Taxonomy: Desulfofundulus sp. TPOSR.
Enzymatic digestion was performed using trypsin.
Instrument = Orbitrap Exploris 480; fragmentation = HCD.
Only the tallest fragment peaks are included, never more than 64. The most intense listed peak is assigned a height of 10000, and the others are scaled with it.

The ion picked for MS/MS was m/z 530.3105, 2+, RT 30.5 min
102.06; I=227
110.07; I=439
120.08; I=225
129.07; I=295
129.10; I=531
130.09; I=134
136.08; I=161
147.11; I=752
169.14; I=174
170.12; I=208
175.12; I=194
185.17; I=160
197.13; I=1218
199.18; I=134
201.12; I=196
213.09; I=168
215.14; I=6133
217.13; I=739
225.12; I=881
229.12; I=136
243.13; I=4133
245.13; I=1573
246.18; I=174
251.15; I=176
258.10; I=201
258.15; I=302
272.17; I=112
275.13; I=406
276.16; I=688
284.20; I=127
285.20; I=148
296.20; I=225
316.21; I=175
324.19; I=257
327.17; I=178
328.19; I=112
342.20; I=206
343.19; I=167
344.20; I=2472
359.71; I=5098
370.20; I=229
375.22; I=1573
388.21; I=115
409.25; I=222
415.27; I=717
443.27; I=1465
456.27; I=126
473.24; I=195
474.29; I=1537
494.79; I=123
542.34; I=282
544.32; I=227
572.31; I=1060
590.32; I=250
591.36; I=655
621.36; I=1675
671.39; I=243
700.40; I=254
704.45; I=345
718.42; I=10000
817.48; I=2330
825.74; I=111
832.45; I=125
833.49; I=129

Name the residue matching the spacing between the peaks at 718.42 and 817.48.
A gap of 99.06 fits valine (V), residue mass 99.07.

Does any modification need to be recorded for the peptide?
No modifications to list.

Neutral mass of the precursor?
In daltons, 1058.606, from (m/z − 1.00728) × 2.

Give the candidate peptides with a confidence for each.
EIVPFVVEK (almost certain)

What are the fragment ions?
102.06 a1 | 120.08 imm F | 129.10 y1-18 | 130.09 y1-17 | 147.11 y1 | 169.14 VP-28 internal | 197.13 VP internal | 201.12 VE-28 internal | 215.14 a2 | 217.13 PF-28 internal | 225.12 b2-18 | 229.12 VE internal | 243.13 b2 | 245.13 PF internal | 258.15 y2-18 | 276.16 y2 | 324.19 b3-18 | 328.19 VVE internal | 342.20 b3 | 344.20 VPF internal | 359.71 y6(2+) | 375.22 y3 | 409.25 y7(2+) | 443.27 VPFV internal | 474.29 y4 | 572.31 PFVVE internal | 621.36 y5 | 700.40 y6-18 | 718.42 y6 | 817.48 y7

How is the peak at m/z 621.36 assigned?
The peak at m/z 621.36 comes from y5, that is, the last 5 residues (FVVEK), charge 1+.